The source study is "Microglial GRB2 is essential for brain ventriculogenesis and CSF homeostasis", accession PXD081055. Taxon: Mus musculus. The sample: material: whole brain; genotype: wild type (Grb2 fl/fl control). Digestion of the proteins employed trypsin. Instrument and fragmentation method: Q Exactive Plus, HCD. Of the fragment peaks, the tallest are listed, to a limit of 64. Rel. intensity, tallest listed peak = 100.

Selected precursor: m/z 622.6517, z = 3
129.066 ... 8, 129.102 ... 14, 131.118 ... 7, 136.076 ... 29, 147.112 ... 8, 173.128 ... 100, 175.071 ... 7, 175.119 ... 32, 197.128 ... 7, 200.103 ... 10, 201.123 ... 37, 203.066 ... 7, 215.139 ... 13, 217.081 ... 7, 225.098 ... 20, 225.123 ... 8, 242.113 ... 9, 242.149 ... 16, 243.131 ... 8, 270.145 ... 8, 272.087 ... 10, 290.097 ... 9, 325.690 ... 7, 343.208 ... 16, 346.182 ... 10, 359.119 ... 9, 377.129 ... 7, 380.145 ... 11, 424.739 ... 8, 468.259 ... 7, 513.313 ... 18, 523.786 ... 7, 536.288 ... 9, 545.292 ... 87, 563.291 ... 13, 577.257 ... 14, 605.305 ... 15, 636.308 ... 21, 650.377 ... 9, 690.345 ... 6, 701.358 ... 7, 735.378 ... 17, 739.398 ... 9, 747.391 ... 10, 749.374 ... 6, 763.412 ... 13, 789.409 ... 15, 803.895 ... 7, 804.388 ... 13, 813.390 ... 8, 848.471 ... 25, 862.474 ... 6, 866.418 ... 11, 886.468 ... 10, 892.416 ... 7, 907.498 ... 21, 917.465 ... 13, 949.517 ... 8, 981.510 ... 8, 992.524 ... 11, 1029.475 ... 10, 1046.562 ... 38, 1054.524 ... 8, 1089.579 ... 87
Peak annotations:
- y1 +R, 175.119
- y3 +PA, 343.208
- y5 +GL, 513.313
- y6 +H, 650.377
- y6(2+), 325.690
- y8 +PT, 848.471
- y8(2+), 424.739
- y9(2+) +S, 468.259
- y10 +G, 992.524
- y11 +P, 1089.579
- y11(2+), 545.292
- b2 +SL, 201.123
- y11-H2O(2+), 536.288
- b3-H2O, 270.145
- a2, 173.128
- int. SS, 175.071
- int. SD, 203.066
- int. PGS, 242.113
- int. SSD-H2O, 272.087
- int. SSD, 290.097
- int. SSSD, 377.129
What it could be:
1. SLSSSDSLPGSPTHGLPAR | 99%
PTMs: none
Elemental formula: C78H128N24O29
Bonds covered: 9 of 18
From protein: Microtubule-associated serine/threonine-protein kinase 1 (Mast1, Q9R1L5)
Protein's organism: Mus musculus
Measured neutral mass: 1864.933 Da
Probable co-eluting peptide: TDYMVGSYGPR, 2+, precursor 623.28. Ions: b2 217.081, b3 380.145, y6 636.308, y7 735.378, y8 866.418, y9 1029.475